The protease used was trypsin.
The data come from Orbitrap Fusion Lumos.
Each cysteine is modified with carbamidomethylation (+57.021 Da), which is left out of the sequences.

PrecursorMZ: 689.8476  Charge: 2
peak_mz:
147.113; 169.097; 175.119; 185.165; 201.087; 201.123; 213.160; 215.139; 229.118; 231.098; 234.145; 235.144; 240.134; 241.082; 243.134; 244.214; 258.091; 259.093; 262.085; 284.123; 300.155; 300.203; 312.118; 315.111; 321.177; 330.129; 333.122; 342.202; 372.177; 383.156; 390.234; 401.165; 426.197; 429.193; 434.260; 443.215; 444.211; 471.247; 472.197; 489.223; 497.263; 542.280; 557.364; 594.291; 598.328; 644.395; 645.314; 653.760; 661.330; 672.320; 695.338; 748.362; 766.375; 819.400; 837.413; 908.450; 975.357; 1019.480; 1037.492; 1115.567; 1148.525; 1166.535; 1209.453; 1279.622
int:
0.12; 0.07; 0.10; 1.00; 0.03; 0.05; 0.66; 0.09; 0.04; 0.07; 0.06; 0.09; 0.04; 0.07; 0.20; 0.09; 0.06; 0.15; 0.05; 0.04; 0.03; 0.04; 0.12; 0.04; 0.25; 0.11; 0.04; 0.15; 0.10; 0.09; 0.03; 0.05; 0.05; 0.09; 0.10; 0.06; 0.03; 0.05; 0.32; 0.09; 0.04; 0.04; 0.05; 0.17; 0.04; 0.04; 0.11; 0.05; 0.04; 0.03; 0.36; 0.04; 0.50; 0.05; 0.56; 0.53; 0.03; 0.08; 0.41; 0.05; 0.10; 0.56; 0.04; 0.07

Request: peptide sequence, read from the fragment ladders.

A neutral mass of 1377.681 Da follows from the precursor at m/z 689.8476 with charge 2+.

We read the y series from the C-terminus, starting from water plus a proton (19.018):
y1 147.113: +128.095 = K
y2 234.145: +87.032 = S
y3 321.177: +87.032 = S
y4 434.260: +113.083 = L/I
y5 594.291: +160.031 = C(+57.02)
y6 695.338: +101.047 = T
y7 766.375: +71.037 = A
y8 837.413: +71.038 = A
y9 908.450: +71.037 = A
y10 1037.492: +129.042 = E
y11 1166.535: +129.043 = E
y12 1279.622: +113.087 = L/I
Last y ion to MH+: 99.07 = V

We read the b series from the N-terminus, starting from a proton (1.007):
b2 213.160: +212.153 = a gap (could be L/I + V, in either order)
b3 342.202: +129.042 = E
b4 471.247: +129.045 = E
b5 542.280: +71.033 = A

The sequence assigned to this spectrum is VLEEAAATCISSK, and its computed mass is 1377.681 Da. The steps do not tell L from I, so the letters chosen there are not shown by the ladders.

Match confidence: high
Assignments:
| m/z | ion |
|---|---|
| 147.113 | y1 |
| 185.165 | a2 |
| 201.087 | internal EA |
| 201.123 | internal IS |
| 213.160 | b2 |
| 215.139 | internal LE-CO |
| 231.098 | internal EE-CO |
| 234.145 | y2 |
| 241.082 | internal EE-H2O |
| 243.134 | internal LE |
| 259.093 | internal EE |
| 262.085 | internal TC |
| 312.118 | internal EEA-H2O |
| 315.111 | internal ATC-H2O |
| 321.177 | y3 |
| 330.129 | internal EEA |
| 333.122 | internal ATC |
| 342.202 | b3 |
| 372.177 | internal LEE |
| 401.165 | internal EEAA |
| 434.260 | y4 |
| 443.215 | internal LEEA |
| 471.247 | b4 |
| 542.280 | b5 |
| 594.291 | y5 |
| 695.338 | y6 |
| 748.362 | y7-H2O |
| 766.375 | y7 |
| 819.400 | y8-H2O |
| 837.413 | y8 |
| 908.450 | y9 |
| 1019.480 | y10-H2O |
| 1037.492 | y10 |
| 1148.525 | y11-H2O |
| 1166.535 | y11 |
| 1279.622 | y12 |